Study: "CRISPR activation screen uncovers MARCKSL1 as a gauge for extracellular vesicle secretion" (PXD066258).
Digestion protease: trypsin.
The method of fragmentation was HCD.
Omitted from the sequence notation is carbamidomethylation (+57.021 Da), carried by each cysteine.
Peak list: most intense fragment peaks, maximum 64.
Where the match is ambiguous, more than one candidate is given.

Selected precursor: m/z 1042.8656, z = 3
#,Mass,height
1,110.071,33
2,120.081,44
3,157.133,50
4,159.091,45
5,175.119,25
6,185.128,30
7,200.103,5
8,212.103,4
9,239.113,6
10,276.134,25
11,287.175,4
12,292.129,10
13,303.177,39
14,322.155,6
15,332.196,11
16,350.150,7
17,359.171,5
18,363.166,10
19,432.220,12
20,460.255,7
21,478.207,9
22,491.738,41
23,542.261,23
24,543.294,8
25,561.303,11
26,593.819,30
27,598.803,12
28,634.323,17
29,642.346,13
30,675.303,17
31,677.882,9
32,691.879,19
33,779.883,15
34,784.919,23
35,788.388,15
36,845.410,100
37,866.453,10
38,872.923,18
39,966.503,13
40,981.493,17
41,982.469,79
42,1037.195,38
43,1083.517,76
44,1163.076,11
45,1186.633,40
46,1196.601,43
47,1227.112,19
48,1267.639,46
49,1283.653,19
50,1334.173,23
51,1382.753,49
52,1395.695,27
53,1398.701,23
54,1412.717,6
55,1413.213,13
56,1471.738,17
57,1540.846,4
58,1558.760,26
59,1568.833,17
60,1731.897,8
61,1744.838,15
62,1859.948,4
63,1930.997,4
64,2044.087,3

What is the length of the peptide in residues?
A total of 26 residues.

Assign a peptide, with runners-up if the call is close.
AIFQTIQNRNPVWYQALTHGLNEEQR
Est. probability: 0.99

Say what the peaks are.
845.410: y7
982.469: y8
1083.517: y9
157.133: a2
1382.753: b12
1267.639: y11
159.091: Imm-W
120.081: Imm-F
1196.601: y10
491.738: y8^2+
1186.633: b10
303.177: y2
1037.195: prec-NH3^3+
110.071: Imm-H
593.819: b10^2+
185.128: b2
1395.695: y12
1558.760: y13
276.134: internal FQ
175.119: y1
784.919: b13^2+
1334.173: y22^2+
542.261: y9^2+
691.879: b12^2+
1227.112: y20^2+
872.923: y14^2+
634.323: y11^2+
675.303: y5
981.493: y24^3+
1471.738: y24^2+
1568.833: b13
1744.838: y14
788.388: y6
779.883: y13^2+
1413.213: b24^2+ 13C
642.346: b11^2+
598.803: y10^2+
432.220: y3
332.196: b3
1163.076: y19^2+
561.303: b5
292.129: internal YQ
363.166: internal YQA
866.453: b14^2+
478.207: internal WYQ
543.294: b5-H2O
1731.897: b14
350.150: internal WY
460.255: b4
322.155: internal WY-CO
239.113: internal TH
1412.717: b24^2+
200.103: internal QA
212.103: internal NP
1540.846: a13
1859.948: b15
1930.997: b16
2044.087: b17